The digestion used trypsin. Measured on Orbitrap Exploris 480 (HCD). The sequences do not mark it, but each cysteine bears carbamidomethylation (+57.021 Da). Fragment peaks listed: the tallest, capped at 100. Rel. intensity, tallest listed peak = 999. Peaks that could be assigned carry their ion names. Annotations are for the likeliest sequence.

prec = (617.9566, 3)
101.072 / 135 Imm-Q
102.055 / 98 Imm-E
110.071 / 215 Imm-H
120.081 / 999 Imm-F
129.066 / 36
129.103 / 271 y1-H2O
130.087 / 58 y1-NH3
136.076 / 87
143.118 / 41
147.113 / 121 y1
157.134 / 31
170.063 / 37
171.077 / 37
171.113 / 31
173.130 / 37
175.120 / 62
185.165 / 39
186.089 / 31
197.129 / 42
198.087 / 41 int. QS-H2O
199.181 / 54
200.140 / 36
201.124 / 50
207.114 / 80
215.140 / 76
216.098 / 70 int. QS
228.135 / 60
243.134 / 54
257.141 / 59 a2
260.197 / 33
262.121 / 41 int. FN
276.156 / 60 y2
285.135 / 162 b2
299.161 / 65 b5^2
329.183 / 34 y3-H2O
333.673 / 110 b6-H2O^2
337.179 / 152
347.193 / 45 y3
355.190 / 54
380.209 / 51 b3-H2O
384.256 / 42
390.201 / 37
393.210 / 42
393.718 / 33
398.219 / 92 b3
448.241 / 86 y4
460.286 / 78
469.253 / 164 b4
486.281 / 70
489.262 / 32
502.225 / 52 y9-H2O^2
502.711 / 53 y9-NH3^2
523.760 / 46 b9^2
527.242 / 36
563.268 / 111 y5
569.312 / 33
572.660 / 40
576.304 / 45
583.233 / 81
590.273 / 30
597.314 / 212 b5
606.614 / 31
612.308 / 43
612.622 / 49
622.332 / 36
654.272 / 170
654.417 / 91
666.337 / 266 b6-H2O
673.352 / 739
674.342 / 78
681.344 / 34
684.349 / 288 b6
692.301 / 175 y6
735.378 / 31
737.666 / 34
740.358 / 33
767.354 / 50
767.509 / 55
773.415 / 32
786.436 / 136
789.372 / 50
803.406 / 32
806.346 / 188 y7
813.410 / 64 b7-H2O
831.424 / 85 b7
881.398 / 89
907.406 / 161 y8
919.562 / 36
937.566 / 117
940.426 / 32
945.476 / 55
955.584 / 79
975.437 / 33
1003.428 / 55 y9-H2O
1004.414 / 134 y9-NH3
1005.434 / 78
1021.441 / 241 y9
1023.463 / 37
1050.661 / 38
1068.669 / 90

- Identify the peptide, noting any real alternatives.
  HFLAQSFNTNEDTAEK
ID confidence: near certain
Could also be: none found